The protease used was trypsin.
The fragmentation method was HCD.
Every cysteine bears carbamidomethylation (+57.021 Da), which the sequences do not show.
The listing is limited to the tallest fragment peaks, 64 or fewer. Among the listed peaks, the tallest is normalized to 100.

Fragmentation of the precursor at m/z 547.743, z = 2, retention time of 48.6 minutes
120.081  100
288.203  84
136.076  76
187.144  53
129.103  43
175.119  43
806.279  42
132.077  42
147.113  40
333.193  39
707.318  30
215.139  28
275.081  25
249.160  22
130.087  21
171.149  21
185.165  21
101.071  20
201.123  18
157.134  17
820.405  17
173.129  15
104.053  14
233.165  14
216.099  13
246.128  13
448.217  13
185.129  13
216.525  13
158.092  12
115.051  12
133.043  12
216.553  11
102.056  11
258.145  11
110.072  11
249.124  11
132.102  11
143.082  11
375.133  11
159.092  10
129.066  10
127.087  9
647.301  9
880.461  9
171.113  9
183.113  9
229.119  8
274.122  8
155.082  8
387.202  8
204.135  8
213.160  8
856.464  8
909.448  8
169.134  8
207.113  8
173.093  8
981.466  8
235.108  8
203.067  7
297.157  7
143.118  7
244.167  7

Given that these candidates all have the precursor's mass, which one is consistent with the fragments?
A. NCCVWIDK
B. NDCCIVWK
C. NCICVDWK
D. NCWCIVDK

Chosen: C (NCICVDWK).

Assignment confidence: confident, 99%
Assignments: y1-H2O = 129.103 | y1 = 147.113 | y2 = 333.193 | y5 = 707.318 | b2 = 275.081 | y1-NH3 = 130.087 | y6 = 820.405 | y3 = 448.217 | immonium C(cam) = 133.043 | immonium W = 159.092